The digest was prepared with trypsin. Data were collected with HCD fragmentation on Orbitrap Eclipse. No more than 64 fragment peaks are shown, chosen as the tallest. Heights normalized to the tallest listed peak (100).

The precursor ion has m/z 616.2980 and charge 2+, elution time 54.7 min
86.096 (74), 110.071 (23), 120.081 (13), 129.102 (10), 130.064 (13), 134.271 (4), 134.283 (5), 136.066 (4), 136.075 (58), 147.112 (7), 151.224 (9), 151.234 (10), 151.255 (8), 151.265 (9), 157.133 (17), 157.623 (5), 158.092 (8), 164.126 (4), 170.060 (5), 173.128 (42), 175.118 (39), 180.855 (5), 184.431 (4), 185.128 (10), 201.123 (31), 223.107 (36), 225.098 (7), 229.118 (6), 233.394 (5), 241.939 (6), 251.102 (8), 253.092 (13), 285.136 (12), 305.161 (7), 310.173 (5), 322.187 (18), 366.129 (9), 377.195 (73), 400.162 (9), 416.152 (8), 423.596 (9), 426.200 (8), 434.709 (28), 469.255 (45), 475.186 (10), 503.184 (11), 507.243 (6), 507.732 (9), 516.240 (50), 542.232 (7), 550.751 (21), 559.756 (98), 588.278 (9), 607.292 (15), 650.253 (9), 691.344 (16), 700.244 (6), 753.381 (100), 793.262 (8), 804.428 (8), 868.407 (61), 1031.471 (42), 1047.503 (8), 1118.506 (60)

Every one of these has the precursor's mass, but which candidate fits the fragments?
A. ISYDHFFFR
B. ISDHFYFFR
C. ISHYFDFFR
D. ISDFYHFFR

Best fit: A
Matches (b and y ions) = 12 for A, 8 for B, 8 for C and 8 for D.

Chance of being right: 0.99
Peak identities: L/I immonium at 86.10, H immonium at 110.07, F immonium at 120.08, Y immonium at 136.08, y1-NH3 at 158.09, a2 at 173.13, y1 at 175.12, b2 at 201.12, internal SY-CO at 223.11, internal DH-CO at 225.10, internal SY at 251.10, internal DH at 253.09, internal HF at 285.14, y2-NH3 at 305.16, y2 at 322.19, internal SYD at 366.13, y5++ at 377.20, internal DHF at 400.16, y6-NH3++ at 426.20, y6++ at 434.71, y3 at 469.26, y7++ at 516.24, y8-H2O++ at 550.75, y8++ at 559.76, parent-H2O++ at 607.29, y5 at 753.38, y6 at 868.41, y7 at 1031.47, y8 at 1118.51